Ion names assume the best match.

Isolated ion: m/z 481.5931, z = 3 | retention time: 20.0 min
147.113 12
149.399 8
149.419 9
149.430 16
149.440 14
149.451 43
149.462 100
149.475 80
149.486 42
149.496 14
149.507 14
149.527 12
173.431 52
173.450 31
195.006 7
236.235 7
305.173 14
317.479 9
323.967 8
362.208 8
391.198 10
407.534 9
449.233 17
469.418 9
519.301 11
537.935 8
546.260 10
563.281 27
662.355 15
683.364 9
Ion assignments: 147.11 y(1) | 362.21 y(3) | 449.23 y(4) | 563.28 y(5) | 662.36 y(6) | 519.30 b(4) | 546.26 y(5)-NH3
Assignment: YKQVYVVNSSQK
How sure: almost certain
PTMs: none
Formula: C65H103N17O20
Precursor mass error: +0.7 ppm
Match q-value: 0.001
Protein match: 4-diphosphocytidyl-2-C-methyl-D-erythritol kinase (ispE, Q181G8)
Taxon: Clostridioides difficile
Observed mass: 1441.757 Da
Residues whose order the peaks leave open: Y1-V4, Y5-V6, S10-Q11

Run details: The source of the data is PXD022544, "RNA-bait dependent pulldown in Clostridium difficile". The sample analysed here came from Clostridioides difficile 630. Conditions of this sample: strain: 630; material: cell lysate; extract: RNA-bait pull-down eluate (streptavidin beads). Peptides were generated by digestion with trypsin. The mass spectrometer used was Orbitrap Fusion, with HCD as the fragmentation method.